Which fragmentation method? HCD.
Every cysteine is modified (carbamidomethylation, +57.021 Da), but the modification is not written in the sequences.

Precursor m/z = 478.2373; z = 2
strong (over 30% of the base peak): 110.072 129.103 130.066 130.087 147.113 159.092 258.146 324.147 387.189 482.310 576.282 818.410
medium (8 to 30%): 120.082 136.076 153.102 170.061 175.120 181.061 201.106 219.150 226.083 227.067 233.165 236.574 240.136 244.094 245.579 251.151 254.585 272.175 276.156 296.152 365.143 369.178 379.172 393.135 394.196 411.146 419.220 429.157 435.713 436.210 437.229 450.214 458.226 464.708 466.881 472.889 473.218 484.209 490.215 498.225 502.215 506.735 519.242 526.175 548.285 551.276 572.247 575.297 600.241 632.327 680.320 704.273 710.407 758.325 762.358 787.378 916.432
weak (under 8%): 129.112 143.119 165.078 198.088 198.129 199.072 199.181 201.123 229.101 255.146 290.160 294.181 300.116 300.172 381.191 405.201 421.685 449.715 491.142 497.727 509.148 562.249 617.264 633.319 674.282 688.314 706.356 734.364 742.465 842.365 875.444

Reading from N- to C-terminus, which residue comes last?
K (lysine).

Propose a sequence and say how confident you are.
HWLNEEK 0.99

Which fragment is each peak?
| m/z | ion |
|---|---|
| 147.113 | y1 |
| 276.156 | y2 |
| 405.201 | y3 |
| 519.242 | y4 |
| 632.327 | y5 |
| 818.410 | y6 |
| 324.147 | b2 |
| 437.229 | b3 |
| 551.276 | b4 |
| 680.320 | b5 |
| 129.103 | y1-H2O |
| 130.087 | y1-NH3 |
| 258.146 | y2-H2O |
| 387.189 | y3-H2O |
| 502.215 | y4-NH3 |
| 419.220 | b3-H2O |
| 296.152 | a2 |
| 110.072 | Imm-H |
| 159.092 | Imm-W |

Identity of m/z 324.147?
mz=324.147; ion=b2; description=the first 2 residues (HW), charge 1+